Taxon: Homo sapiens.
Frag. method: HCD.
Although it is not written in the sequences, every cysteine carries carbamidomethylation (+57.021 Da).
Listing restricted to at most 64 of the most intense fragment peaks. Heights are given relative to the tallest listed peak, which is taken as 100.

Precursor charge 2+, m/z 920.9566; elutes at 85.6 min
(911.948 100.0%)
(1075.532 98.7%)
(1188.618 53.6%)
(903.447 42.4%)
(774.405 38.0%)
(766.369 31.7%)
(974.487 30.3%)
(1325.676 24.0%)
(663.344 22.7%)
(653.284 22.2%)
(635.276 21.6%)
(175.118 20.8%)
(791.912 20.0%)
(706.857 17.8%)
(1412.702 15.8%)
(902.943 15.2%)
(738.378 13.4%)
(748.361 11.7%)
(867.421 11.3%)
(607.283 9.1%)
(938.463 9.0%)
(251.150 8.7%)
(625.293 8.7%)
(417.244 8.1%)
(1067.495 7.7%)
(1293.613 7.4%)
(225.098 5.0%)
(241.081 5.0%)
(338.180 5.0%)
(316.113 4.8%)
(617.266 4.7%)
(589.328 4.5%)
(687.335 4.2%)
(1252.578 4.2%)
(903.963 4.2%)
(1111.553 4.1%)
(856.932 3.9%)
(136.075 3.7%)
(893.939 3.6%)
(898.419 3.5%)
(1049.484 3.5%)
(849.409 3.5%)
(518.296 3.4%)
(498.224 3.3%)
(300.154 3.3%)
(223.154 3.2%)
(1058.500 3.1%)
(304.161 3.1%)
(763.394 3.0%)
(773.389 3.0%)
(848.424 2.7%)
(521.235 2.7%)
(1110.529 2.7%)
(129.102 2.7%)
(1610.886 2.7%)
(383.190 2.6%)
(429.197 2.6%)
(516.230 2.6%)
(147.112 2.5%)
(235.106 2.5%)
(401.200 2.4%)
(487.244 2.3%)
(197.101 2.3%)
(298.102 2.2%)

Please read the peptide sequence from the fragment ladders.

Precursor neutral mass is 1839.899 Da (m/z 920.9566, charge state 2+).

y ions in order from the C-terminus, measured from water plus a proton (19.018):
y1 175.118: +156.100 = R
y2 304.161: +129.043 = E
y3 417.244: +113.083 = L/I
y4 518.296: +101.052 = T
y5 589.328: +71.032 = A
y7 774.405: +185.077 = perhaps A + N, or G + Q (order unknown)
y8 903.447: +129.042 = E
y9 974.487: +71.040 = A
y10 1075.532: +101.045 = T
y11 1188.618: +113.086 = L/I
y12 1325.676: +137.058 = H
y13 1412.702: +87.026 = S
Taking the last y ion from MH+ leaves 428.20 = an unresolved gap

b ladder (N-terminus first), start = proton (1.007):
b? 316.113: +315.106 = perhaps E + W (order unknown)
b? 429.197: +113.084 = L/I
b? 516.230: +87.033 = S
b? 653.284: +137.054 = H
b? 766.369: +113.085 = L/I
b? 867.421: +101.052 = T
b? 938.463: +71.042 = A
b? 1067.495: +129.032 = E
b? 1252.578: +185.083 = perhaps A + N, or G + Q (order unknown)

What the steps support is (315.106 Da)LSHLTAE(185.083 Da)ATLER; they leave the rest open. L = Leu or Ile.

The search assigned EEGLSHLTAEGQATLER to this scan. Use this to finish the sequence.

315.106 Da is EEG, whose residues add up to 315.107.
185.083 Da is GQ, whose residues add up to 185.080.
Peptide mass: 1839.896 Da (calculated).

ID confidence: high
Ion assignments:
y1: 175.118
internal SH-CO: 197.101
internal HL-CO: 223.154
internal SH: 225.098
b2-H2O: 241.081
internal HL: 251.150
b3-H2O: 298.102
internal EGL: 300.154
y2: 304.161
b3: 316.113
internal LSH: 338.180
a4: 401.200
y3: 417.244
b4: 429.197
b5-H2O: 498.224
b5: 516.230
y4: 518.296
y5: 589.328
a6: 625.293
b6-H2O: 635.276
b6: 653.284
y12++: 663.344
y13++: 706.857
a7: 738.378
b7-H2O: 748.361
y14++: 763.394
b7: 766.369
y7: 774.405
y15++: 791.912
b8-H2O: 849.409
b8: 867.421
y8: 903.447
prec-H2O++: 911.948
b9: 938.463
y9: 974.487
b10-H2O: 1049.484
y10-NH3: 1058.500
b10: 1067.495
y10: 1075.532
y11: 1188.618
b12: 1252.578
y12: 1325.676
y13: 1412.702